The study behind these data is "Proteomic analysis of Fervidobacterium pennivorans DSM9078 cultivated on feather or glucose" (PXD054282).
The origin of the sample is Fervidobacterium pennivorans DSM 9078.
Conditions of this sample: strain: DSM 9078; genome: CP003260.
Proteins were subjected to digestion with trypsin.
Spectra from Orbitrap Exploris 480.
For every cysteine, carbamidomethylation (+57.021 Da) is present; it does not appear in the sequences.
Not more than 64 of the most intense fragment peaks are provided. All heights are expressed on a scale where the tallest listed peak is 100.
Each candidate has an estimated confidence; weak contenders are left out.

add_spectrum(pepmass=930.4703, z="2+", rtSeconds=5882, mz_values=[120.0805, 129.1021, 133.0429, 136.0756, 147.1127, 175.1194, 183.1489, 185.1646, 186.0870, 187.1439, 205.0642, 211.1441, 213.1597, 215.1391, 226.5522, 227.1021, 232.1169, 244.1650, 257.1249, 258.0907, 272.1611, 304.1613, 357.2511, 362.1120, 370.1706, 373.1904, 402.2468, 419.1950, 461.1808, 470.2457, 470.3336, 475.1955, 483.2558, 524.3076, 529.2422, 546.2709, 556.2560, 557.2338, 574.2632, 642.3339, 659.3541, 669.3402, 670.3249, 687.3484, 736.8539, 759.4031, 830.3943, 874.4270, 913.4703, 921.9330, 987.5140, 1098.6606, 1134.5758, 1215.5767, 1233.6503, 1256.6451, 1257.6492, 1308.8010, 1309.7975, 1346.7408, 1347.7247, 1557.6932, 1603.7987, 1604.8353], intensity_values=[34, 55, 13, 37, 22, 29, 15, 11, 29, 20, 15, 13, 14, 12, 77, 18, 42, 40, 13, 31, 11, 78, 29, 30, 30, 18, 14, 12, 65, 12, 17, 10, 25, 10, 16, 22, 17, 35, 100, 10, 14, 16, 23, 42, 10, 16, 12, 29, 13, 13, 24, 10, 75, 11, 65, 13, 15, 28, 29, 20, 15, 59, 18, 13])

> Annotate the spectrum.
175.1194,y_1 +R
402.2468,y_4 +AVG
759.4031,y_7 +EID
874.4270,y_8 +D
987.5140,y_9 +I
1134.5758,y_10 +F
1233.6503,y_11 +V
1346.7408,y_12 +I
186.0870,b_2 +AN
257.1249,b_3 +A
373.1904,int. CIV
470.2457,int. PCIV
120.0805,Imm-F
133.0429,Imm-C(cam)

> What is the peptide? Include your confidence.
  ANAPCIVFIDEIDAVGR [0.99]

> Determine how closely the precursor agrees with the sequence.
With a calculated m/z of 930.4696, the error comes to +0.7 ppm.

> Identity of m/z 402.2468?
The annotation at m/z 402.2468 is y_4, which stands for the last 4 residues (AVGR), charge 1+.